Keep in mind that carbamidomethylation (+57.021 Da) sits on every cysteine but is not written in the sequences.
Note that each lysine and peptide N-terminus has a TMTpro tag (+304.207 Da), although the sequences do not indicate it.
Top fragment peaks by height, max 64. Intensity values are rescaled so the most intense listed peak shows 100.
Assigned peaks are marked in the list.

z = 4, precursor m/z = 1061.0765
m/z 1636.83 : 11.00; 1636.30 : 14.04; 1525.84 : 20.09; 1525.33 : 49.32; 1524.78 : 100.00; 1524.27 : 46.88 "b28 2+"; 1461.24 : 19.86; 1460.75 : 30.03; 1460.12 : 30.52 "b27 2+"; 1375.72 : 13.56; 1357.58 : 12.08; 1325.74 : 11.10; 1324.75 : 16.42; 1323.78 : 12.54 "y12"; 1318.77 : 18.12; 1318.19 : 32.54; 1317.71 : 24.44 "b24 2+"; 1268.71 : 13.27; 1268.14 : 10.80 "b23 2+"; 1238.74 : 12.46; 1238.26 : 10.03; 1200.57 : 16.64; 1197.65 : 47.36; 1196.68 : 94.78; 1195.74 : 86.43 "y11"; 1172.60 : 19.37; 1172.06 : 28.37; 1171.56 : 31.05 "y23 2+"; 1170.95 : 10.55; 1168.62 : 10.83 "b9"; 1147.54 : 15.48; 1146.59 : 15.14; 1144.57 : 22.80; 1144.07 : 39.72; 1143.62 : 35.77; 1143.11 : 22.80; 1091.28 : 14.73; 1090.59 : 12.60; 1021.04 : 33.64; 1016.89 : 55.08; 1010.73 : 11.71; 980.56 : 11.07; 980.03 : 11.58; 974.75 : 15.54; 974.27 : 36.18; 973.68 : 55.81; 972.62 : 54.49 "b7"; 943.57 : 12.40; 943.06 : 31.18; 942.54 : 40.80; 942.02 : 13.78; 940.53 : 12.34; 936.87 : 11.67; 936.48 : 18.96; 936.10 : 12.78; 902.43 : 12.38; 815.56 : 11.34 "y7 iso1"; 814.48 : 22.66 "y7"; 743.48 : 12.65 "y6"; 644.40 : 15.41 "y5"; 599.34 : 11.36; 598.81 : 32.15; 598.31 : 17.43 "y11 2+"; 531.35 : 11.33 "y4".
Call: LAELLGAPVAFAQDTVGPAAHEAVDGLQPGQVAVIENLR (confidence 0.90)
Modified residues: only the fixed ones
Share of listed intensity explained: 25%
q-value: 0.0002
Protein match: Phosphoglycerate kinase (pgk, A0A291Q5S5)
Species: Streptomyces formicae
Residues the ladder does not order: L1-A7, P8-V9, A10-V16, G17-A23, D25-L27, P29-V32, E36-R39

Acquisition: Species sampled: Streptomyces formicae. Sample details: material: whole-cell biomass; medium: SFM agar; time: 5 days growth. Digestion enzyme: trypsin. Instrument used: Orbitrap Eclipse. Fragmentation used: CID. Expect fragment mass errors of up to 0.5 m/z.